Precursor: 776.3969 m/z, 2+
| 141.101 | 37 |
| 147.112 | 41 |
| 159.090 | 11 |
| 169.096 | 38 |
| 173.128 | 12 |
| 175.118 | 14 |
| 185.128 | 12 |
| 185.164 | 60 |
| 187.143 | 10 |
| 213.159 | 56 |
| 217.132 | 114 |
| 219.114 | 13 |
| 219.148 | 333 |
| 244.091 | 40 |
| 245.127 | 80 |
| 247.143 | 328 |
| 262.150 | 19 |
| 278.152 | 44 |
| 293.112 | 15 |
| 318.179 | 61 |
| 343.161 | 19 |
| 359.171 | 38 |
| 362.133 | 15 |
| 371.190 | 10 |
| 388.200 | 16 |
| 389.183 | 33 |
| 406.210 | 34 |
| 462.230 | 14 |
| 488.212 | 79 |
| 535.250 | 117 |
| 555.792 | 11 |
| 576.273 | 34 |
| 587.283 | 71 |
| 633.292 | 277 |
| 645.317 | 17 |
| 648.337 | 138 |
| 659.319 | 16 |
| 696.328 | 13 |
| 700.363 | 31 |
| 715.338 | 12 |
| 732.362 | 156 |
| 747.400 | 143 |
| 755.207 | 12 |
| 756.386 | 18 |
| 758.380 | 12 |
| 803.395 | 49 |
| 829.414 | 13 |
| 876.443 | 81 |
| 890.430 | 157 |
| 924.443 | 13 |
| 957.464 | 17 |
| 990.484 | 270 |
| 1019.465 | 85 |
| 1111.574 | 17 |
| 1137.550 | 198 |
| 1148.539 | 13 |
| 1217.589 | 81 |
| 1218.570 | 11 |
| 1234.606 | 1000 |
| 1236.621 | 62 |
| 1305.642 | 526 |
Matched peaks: 141.101 internal-AP-CO; 147.112 y1; 169.096 internal-AP; 185.164 internal-VI-CO; 213.159 internal-VI; 217.132 internal-PF-CO; 219.148 a2; 244.091 internal-NE; 245.127 internal-PF; 247.143 b2; 278.152 y2; 318.179 b3; 343.161 internal-NEV; 359.171 internal-PFN; 371.190 internal-IEQ; 388.200 y3-H2O; 389.183 y3-NH3; 406.210 y3; 488.212 internal-PFNE; 535.250 y4; 587.283 internal-PFNEV; 648.337 y5; 659.319 b6-NH3; 700.363 internal-PFNEVI; 747.400 y6; 876.443 y7; 990.484 y8; 1137.550 y9; 1217.589 y10-NH3; 1234.606 y10; 1305.642 y11
Peptide matches:
- FVAPFNEVIEQMK - almost certain
Precursor mass error: -0.7 ppm
Share of listed intensity explained: 78%
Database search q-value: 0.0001
From protein: BRCA1-associated protein (BRAP, Q7Z569)
Taxon: Homo sapiens
Observed mass: 1550.779 Da

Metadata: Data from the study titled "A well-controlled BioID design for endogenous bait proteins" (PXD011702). Sample from Homo sapiens. Recorded for this sample: strain: HCT116; material: cells; treatment: doxorubicin and biotin; dose: doxorubicin 1 µM; biotin 50 µM; time: 24 h; medium: McCoy's 5A with dialyzed FBS; extract: streptavidin enrichment of biotinylated proteins. Cleaved with trypsin. These spectra were measured on Q Exactive. Multiply charged fragments may be listed at their singly charged m/z, since the data were charge-deconvoluted.